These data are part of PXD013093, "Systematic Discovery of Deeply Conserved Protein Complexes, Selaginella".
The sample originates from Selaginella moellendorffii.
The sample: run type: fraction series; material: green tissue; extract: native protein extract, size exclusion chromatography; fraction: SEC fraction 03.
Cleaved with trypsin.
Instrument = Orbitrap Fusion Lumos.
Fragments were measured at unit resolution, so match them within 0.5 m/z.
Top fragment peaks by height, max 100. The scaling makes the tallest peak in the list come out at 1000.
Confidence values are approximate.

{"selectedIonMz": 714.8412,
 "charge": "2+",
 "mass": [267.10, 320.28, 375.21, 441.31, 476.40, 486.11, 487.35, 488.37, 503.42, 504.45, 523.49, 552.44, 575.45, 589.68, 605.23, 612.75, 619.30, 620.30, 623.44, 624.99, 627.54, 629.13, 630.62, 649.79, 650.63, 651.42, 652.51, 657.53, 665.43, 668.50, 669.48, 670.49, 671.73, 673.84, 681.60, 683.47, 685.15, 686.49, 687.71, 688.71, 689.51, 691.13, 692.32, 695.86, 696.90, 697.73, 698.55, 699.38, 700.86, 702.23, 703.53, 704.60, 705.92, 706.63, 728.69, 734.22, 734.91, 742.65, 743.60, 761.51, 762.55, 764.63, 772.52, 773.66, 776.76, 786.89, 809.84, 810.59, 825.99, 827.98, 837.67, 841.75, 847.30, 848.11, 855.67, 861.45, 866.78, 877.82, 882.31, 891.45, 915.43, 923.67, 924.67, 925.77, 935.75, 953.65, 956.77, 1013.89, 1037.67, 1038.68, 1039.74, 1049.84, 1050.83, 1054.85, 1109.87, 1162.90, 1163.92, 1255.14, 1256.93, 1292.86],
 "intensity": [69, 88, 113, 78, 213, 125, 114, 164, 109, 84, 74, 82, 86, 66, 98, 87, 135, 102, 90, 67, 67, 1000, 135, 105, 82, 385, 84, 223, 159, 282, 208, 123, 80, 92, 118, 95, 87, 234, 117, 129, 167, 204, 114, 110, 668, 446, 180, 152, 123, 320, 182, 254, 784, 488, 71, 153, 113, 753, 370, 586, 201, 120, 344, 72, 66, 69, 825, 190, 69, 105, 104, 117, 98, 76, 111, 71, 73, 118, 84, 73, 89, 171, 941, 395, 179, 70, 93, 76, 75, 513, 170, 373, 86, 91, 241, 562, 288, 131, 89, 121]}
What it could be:
#1 TAFANYGEVTEAR	99%
PTMs: none
Formula: C62H93N17O22
Mass error: -0.2 ppm
Explained intensity: 33%
Bonds covered: 8 of 12
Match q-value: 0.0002
Matched peaks: 629.13 y11^2 | 924.67 y8 | 705.92 parent-H2O^2 | 761.51 y7 | 1038.68 y9 | 925.77 y8 13C | 651.42 b6-NH3 | 668.50 b6 | 704.60 y6 | 686.49 y6-H2O | 476.40 y4 | 762.55 y7 13C | 1039.74 y9 13C | 488.37 b5-NH3 | 320.28 b3 | 575.45 y5 | 652.51 b6-NH3 13C | 1037.67 b10-NH3 | 953.65 b9